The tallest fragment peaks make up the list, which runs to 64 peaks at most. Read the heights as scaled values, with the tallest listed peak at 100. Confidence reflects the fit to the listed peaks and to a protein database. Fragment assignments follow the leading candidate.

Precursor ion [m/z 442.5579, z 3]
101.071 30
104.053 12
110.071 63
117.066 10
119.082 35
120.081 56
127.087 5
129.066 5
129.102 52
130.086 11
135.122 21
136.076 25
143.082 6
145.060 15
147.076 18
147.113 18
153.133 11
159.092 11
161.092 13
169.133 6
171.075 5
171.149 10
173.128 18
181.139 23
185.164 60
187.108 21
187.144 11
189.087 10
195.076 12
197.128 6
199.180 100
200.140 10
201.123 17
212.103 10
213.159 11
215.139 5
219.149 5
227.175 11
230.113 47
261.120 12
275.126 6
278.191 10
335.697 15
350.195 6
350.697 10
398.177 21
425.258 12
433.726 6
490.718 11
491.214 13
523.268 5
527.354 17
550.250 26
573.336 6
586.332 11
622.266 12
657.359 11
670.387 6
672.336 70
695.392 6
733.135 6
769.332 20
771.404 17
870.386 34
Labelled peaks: y1 +Q = 147.076, y2 +N = 261.120, y3 +H = 398.177, y5 +SH = 622.266, y6 +F = 769.332, y7 +T = 870.386, y9 2+ +TQ = 550.250, b2 +LI = 227.175, y1-H2O = 129.066, y8-H2O 2+ = 490.718, y8-NH3 2+ = 491.214, a2 = 199.180, Q immonium = 101.071, H immonium = 110.071, F immonium = 120.081
First choice: LITQTFSHHNQ (0.99)
Molecular formula: C58H88N18O18
Error: -0.4 ppm
Bonds covered: 7 of 10
Stretches of unproven order: T3-Q4, S7-H8

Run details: The biological source of the sample is Homo sapiens. Sample conditions: strain: HCA2-hTert; material: primary fibroblasts; genotype: ATG7 knockout; treatment: heavy SILAC labeling (13C6 Arg, 13C6 Lys); time: 4 days of labeling; medium: SILAC MEM with 15% dialyzed FBS; setting: confluent quiescent culture. The data were collected using HCD fragmentation.